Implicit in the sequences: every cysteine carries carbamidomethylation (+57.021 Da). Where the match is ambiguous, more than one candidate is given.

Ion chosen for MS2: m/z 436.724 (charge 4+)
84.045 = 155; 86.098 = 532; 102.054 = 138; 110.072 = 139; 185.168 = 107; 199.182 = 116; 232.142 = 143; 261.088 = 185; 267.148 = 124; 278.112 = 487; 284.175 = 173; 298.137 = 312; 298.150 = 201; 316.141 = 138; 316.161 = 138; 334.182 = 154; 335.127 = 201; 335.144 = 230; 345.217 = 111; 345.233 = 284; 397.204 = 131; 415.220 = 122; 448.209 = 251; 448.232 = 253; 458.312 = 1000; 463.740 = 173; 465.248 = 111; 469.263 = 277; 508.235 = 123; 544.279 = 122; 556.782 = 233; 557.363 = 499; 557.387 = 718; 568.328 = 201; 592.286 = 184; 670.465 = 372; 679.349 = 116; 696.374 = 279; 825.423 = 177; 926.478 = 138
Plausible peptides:
* NYGILADATEQVGQHK (90%)
Mods: none
Calculated mass: 1742.8588 Da
Explained intensity: 35%
Bonds covered: 7 of 15
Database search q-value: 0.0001
From protein: Apoptosis inhibitor 5 (API5, Q9BZZ5)
Location: 10-25
Fragment ions:
imm. L/I: 86.098
b2: 278.112
y6: 696.374
y5: 568.328
b2-NH3: 261.088
y11++: 592.286
y7: 825.423
y2: 284.175
y8++: 463.740
imm. E-H2O: 84.045
imm. H: 110.072
imm. E: 102.054
y8: 926.478
y2-NH3: 267.148
b5-NH3: 544.279
y6-NH3: 679.349

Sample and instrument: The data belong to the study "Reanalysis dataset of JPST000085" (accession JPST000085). The material is from Homo sapiens. Deep single-shot proteome profiling of a human induced pluripotent stem cell line using a two-meter monolithic silica C18 capillary column without prefractionation. There are no experimental groups; runs appear to be repeated analyses of three samples. The sample: strain: 585A1 induced pluripotent stem cell line; material: cells. Cleavage enzyme: trypsin. Source instrument: TripleTOF 5600.